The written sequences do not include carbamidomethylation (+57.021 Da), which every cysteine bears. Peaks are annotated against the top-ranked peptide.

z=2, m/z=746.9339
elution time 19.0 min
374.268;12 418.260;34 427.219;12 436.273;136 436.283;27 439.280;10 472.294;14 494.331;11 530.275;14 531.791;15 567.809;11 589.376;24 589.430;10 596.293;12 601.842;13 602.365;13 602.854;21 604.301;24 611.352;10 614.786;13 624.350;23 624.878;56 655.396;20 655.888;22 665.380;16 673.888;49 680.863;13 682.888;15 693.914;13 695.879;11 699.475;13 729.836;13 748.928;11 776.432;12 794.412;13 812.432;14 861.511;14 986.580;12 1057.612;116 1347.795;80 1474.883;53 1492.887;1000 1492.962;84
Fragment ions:
b4-H2O: 418.260
b4: 436.273
y5: 589.376
b11^2: 624.350
b12-NH3^2: 665.380
b12^2: 673.888
y12^2: 682.888
y9: 1057.612
ID: KGHLPENKPFVVK (prob. 0.65)

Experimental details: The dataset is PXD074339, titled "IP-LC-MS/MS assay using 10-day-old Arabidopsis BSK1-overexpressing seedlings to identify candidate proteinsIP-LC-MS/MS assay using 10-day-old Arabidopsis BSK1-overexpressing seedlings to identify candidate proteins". Taxonomy: Arabidopsis thaliana. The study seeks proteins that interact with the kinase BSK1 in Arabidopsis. The sample: material: seedlings; time: 10 days; extract: anti-GFP immunoprecipitation. The digestion used trypsin. Acquired on timsTOF Pro with CID.